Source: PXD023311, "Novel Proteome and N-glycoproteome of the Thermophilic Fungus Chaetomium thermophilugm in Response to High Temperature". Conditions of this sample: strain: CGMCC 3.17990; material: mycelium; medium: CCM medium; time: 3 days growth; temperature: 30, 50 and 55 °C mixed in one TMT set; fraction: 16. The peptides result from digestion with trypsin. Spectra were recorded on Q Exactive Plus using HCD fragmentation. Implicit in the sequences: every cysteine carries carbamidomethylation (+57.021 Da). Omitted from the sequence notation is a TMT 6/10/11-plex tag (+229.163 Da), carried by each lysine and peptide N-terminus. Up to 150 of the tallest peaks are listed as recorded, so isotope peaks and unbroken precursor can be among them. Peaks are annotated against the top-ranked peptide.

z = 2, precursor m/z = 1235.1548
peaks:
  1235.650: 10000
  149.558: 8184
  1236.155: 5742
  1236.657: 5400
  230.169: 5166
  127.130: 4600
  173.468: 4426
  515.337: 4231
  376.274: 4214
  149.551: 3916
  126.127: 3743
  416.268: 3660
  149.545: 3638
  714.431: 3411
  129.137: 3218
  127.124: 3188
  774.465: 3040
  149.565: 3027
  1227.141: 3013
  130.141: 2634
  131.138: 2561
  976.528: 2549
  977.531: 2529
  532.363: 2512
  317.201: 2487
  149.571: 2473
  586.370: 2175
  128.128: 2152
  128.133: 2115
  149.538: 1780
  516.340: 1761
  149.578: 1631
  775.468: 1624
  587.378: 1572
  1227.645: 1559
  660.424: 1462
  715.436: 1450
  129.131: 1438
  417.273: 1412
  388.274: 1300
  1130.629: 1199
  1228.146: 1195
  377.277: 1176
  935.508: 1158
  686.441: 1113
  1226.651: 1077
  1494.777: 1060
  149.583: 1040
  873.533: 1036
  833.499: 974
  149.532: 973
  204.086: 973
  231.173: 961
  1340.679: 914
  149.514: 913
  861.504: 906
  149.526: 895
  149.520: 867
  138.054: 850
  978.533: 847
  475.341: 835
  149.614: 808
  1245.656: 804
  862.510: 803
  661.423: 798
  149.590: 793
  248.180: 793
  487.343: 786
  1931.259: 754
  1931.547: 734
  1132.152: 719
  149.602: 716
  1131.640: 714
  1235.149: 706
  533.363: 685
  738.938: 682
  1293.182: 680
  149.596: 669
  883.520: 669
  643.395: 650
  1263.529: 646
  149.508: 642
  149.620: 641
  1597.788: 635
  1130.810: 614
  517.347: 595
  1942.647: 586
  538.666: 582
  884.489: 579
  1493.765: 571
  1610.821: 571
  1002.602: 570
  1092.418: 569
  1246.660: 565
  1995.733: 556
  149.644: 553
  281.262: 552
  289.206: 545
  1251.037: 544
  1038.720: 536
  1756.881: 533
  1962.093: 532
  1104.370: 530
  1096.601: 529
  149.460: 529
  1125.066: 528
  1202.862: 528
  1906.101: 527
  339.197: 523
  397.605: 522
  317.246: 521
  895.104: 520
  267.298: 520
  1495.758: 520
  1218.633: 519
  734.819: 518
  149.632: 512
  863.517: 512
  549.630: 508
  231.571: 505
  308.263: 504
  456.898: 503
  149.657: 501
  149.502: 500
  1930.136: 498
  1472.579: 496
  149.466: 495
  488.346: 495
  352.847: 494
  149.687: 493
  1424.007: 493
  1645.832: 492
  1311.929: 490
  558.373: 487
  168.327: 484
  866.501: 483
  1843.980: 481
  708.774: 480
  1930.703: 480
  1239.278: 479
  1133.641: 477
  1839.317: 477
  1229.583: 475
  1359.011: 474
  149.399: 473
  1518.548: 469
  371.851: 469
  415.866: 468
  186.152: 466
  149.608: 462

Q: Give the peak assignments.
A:
376.27,y1
475.34,y2
532.36,y3
660.42,y4
774.47,y5
873.53,y6
1130.63,y8
1245.66,y9
1493.77,y11
317.20,b1
416.27,b2
515.34,b3
586.37,b4
714.43,b5
861.50,b6
976.53,b7
643.40,y4-NH3
289.21,a1
388.27,a2
487.34,a3
686.44,a5
833.50,a6
1235.15,parent++
230.17,cleaved tag
126.13,reporter ion
127.12,reporter ion
127.13,reporter ion
128.13,reporter ion
128.13,reporter ion
129.13,reporter ion
129.14,reporter ion
130.14,reporter ion
131.14,reporter ion
231.17,cleaved tag isotope
377.28,y1 isotope
417.27,b2 isotope
488.35,a3 isotope
516.34,b3 isotope
517.35,b3 2nd isotope
533.36,y3 isotope
587.38,b4 isotope
661.42,y4 isotope
715.44,b5 isotope
775.47,y5 isotope
862.51,b6 isotope
863.52,b6 2nd isotope
977.53,b7 isotope
978.53,b7 2nd isotope
1131.64,y8 isotope
1246.66,y9 isotope

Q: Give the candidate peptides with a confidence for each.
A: SVVAQFDFTDEQVNQGVK (99%)